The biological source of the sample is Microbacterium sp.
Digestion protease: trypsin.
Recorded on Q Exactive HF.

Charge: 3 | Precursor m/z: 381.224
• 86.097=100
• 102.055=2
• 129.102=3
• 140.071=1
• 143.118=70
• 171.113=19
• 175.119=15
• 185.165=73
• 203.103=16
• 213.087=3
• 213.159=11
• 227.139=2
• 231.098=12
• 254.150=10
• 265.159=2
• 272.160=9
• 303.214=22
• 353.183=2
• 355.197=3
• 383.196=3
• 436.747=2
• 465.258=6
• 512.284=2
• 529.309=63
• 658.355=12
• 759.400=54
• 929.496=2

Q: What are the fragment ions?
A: L/I immonium = 86.097; E immonium = 102.055; int(GI-CO) = 143.118; int(GI) = 171.113; y1 = 175.119; a2 = 185.165; int(TE-CO) = 203.103; int(TE-H2O) = 213.087; b2 = 213.159; int(TE) = 231.098; int(GIT-H2O) = 254.150; y4(2+) = 265.159; int(GIT) = 272.160; y2 = 303.214; int(PEK) = 355.197; y7(2+) = 436.747; y8(2+) = 465.258; y4-NH3 = 512.284; y4 = 529.309; y5 = 658.355; y6 = 759.400; y8 = 929.496

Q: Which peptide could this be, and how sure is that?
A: {"LVGITEPEKR": "99%"}

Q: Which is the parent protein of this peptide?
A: ABC transporter ATP-binding protein (NMQ05_07825, A0ACD4BAC0, Microbacterium maritypicum), residues 137 to 146 (shared; other genes: 2).